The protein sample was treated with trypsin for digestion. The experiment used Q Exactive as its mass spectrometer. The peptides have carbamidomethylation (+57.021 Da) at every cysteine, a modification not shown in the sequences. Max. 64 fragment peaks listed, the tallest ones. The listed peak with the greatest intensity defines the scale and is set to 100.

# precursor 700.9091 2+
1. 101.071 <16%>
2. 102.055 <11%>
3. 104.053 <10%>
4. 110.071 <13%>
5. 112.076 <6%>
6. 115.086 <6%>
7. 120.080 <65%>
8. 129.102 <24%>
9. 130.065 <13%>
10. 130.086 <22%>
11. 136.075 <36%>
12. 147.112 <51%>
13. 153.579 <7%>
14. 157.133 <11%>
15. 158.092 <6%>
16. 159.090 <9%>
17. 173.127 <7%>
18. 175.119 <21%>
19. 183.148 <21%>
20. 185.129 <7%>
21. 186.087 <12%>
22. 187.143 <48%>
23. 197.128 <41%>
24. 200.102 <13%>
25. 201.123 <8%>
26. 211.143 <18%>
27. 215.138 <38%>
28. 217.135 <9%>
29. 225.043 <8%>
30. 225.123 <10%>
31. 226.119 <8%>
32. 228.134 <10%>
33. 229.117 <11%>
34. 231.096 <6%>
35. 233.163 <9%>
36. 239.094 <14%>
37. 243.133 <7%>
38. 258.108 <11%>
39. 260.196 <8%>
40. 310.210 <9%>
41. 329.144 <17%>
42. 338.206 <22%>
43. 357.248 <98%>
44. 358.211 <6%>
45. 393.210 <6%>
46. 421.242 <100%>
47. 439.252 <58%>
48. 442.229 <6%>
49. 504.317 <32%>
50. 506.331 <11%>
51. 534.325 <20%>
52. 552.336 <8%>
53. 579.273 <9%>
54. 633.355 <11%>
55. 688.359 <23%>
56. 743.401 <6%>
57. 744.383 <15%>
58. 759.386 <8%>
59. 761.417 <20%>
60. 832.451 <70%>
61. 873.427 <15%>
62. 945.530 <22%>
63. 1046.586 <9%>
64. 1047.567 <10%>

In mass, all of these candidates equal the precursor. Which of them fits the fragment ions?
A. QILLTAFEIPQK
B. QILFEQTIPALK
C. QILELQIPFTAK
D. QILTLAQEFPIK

D. Series b and y, matched ions: 4 for A, 3 for B, 2 for C and 9 for D.

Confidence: 0.99
Marked peaks: {"y1": 147.112, "y2": 260.196, "y3": 357.248, "y4": 504.317, "y5": 633.355, "y6": 761.417, "y7": 832.451, "y8": 945.530, "y9": 1046.586, "y1-H2O": 129.102, "y1-NH3": 130.086, "y6-H2O": 743.401, "y6-NH3": 744.383, "b2-NH3": 225.123, "b3-NH3": 338.206, "b4-NH3": 439.252, "b5-NH3": 552.336, "a1": 101.071, "LA-CO internal": 157.133, "PI-CO internal": 183.148, "LA internal": 185.129, "LT-CO internal": 187.143, "LT-H2O internal": 197.128, "AQ internal": 200.102, "PI internal": 211.143, "LT internal": 215.138, "QE internal": 258.108, "AQE internal": 329.144, "FPI internal": 358.211, "LAQE internal": 442.229, "immonium E": 102.055, "immonium F": 120.080}